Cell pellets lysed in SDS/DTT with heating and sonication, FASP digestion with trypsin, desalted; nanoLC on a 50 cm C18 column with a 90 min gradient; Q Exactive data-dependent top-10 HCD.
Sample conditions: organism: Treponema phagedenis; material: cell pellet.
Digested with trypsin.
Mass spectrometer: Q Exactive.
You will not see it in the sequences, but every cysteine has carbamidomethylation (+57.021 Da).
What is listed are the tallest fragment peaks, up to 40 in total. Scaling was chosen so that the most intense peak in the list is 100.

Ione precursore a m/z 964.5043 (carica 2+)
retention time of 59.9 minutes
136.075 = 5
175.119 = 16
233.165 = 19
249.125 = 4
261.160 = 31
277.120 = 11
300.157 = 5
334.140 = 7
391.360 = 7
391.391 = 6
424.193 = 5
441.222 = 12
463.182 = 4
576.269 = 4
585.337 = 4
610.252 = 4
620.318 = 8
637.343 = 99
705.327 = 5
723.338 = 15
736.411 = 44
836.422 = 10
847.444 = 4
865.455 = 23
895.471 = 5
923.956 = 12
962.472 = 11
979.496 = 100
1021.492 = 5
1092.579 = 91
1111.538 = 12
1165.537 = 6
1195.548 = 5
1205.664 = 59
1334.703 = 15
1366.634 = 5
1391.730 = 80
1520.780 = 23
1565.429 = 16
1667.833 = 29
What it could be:
* IFFEGELINEVPVHER (0.99)
PTMs: none | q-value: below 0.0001 | From protein: Component of SufBCD complex, ATP-binding component of ABC superfamily (sufC, A0A0B7GTI4) | Residues: 63-78 | Order not shown by the fragments: I1-F2, P12-V13, H14-E15
Marked peaks:
175.119 y1
233.165 a2
249.125 internal FE-CO
261.160 b2
277.120 internal FE
300.157 internal GEL
334.140 internal FEG
424.193 y3-NH3
441.222 y3
463.182 internal FEGE
620.318 y5-NH3
637.343 y5
705.327 b6-H2O
723.338 b6
736.411 y6
836.422 b7
847.444 y7-H2O
865.455 y7
962.472 y8-NH3
979.496 y8
1092.579 y9
1205.664 y10
1334.703 y11
1391.730 y12
1520.780 y13
1667.833 y14